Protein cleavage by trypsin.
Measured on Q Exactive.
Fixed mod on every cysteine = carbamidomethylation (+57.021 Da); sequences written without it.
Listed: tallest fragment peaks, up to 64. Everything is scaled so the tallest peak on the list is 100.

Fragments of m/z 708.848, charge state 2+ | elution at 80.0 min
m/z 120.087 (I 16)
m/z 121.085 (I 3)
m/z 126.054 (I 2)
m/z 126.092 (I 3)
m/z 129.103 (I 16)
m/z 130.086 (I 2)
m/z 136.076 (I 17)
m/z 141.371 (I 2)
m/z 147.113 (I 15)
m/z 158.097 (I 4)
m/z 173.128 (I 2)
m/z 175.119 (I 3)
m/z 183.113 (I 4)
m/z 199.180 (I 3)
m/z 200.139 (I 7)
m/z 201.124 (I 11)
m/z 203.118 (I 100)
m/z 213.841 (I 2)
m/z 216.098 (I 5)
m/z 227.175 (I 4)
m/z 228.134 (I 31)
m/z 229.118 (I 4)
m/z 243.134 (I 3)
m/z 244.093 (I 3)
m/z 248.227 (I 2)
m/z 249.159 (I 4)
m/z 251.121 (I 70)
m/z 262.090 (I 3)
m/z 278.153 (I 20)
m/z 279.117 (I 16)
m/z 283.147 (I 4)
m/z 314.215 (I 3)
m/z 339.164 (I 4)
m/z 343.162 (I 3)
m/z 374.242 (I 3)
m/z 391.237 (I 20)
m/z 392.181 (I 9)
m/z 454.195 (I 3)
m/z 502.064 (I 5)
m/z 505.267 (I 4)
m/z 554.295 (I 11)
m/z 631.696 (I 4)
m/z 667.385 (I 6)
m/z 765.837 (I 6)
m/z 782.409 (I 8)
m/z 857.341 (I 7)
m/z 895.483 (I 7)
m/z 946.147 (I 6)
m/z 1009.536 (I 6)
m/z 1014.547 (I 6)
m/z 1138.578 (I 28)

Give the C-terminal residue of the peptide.
The residue is lysine (K).

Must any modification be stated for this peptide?
No, nothing to report.

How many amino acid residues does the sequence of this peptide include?
Residue count: 11.

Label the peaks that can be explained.
251.121 [a2] | 228.134 [NL internal] | 1138.578 [y9] | 391.237 [y3] | 278.153 [y2] | 136.076 [imm(Y)] | 279.117 [b2] | 129.103 [y1-H2O] | 147.113 [y1] | 201.124 [LD-CO internal] | 554.295 [y4] | 392.181 [DLY internal] | 782.409 [y6] | 895.483 [y7] | 200.139 [NL-CO internal] | 1009.536 [y8] | 667.385 [y5] | 216.098 [EN-CO internal] | 505.267 [y8(2+)] | 229.118 [LD internal] | 244.093 [EN internal] | 343.162 [NLD internal] | 130.086 [y1-NH3]

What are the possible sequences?
FMENLDLYIMK
Confidence: very strong

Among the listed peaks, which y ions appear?
y1, y2, y3, y4, y5, y6, y7, y8 and y9.

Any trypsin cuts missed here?
The peptide contains none.

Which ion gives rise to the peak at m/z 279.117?
m/z 279.117 corresponds to b2, i.e. the first 2 residues (FM), charge 1+.